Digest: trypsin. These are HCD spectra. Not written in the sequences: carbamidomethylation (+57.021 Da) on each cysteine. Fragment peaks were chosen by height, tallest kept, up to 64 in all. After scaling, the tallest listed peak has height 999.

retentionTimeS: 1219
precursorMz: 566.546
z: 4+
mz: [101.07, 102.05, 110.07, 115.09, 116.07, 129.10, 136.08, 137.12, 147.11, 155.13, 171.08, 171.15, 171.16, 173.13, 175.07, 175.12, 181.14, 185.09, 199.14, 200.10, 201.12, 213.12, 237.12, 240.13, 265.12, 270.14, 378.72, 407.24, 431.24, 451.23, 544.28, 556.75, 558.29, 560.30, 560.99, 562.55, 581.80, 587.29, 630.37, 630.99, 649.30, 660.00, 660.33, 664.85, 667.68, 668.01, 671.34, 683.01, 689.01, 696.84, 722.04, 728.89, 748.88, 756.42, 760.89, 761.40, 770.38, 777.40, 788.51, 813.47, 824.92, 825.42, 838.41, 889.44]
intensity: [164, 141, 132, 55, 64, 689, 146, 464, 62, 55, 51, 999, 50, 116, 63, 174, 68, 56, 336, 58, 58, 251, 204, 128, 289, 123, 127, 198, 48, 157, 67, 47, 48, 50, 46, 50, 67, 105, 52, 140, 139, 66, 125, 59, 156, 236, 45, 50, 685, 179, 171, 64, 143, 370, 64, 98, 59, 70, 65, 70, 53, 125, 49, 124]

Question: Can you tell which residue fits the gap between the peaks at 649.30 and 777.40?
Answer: The peaks are 128.10 apart, matching lysine (K) with residue mass 128.09.

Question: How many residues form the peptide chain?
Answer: A total of 20 residues.

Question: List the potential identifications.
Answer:
1. VVSSIEQKTEGAEKKQQM(+15.99)AR (high, 99%)

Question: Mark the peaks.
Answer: 175.12 = y1, 649.30 = y5, 777.40 = y6, 581.80 = y10(2+), 696.84 = y12(2+), 760.89 = y13(2+), 824.92 = y14(2+), 889.44 = y15(2+), 630.99 = y16(3+), 660.00 = y17(3+), 689.01 = y18(3+), 722.04 = y19(3+), 199.14 = b2, 544.28 = y9-H2O(2+), 664.85 = y12-CH4SO(2+), 728.89 = y13-CH4SO(2+), 171.15 = a2, 101.07 = immonium Q, 102.05 = immonium E, 660.33 = y17(3+) M+1

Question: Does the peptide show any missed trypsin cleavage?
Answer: Total missed: 3 (after K8, K14 and K15).

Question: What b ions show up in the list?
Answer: b2.

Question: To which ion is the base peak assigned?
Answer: Assignment for m/z 171.15: a2, i.e. the first 2 residues (VV), charge 1+, minus CO.